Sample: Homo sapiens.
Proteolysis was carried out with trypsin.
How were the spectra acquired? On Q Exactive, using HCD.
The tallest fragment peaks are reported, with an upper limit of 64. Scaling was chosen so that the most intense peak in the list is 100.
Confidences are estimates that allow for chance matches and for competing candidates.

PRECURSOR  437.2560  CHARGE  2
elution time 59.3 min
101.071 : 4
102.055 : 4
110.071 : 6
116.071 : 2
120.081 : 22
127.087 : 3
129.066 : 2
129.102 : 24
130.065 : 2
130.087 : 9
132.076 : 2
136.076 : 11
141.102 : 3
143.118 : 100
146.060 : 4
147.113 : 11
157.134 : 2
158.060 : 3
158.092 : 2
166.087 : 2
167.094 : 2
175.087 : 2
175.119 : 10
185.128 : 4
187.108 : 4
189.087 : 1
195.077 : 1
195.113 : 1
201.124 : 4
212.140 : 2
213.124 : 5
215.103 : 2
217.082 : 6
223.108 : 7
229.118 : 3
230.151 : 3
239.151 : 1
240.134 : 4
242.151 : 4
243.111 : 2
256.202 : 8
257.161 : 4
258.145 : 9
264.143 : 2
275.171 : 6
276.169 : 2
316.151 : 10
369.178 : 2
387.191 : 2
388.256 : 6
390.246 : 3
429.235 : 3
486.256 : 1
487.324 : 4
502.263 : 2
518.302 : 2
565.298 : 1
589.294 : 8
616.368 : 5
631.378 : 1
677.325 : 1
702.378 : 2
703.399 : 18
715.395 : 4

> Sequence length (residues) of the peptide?
The peptide is 7 residues long.

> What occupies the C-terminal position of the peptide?
Lysine (K).

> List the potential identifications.
- (+57.02)-ISEVLQK - fairly confident

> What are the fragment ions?
m/z 101.071: imm(Q)
m/z 102.055: imm(E)
m/z 129.102: y1-H2O
m/z 130.087: y1-NH3
m/z 143.118: a1
m/z 147.113: y1
m/z 189.087: internal-SE-CO
m/z 201.124: internal-EV-CO
m/z 217.082: internal-SE
m/z 229.118: internal-EV
m/z 230.151: a2
m/z 240.134: b2-H2O
m/z 242.151: internal-LQ
m/z 257.161: y2-H2O
m/z 258.145: b2
m/z 275.171: y2
m/z 316.151: internal-SEV
m/z 369.178: b3-H2O
m/z 387.191: b3
m/z 388.256: y3
m/z 429.235: internal-SEVL
m/z 486.256: b4
m/z 487.324: y4
m/z 616.368: y5
m/z 703.399: y6

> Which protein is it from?
Cytoskeleton-associated protein 4 (CKAP4, Q07065), residues 200 to 206.

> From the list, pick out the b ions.
b2, b3 and b4.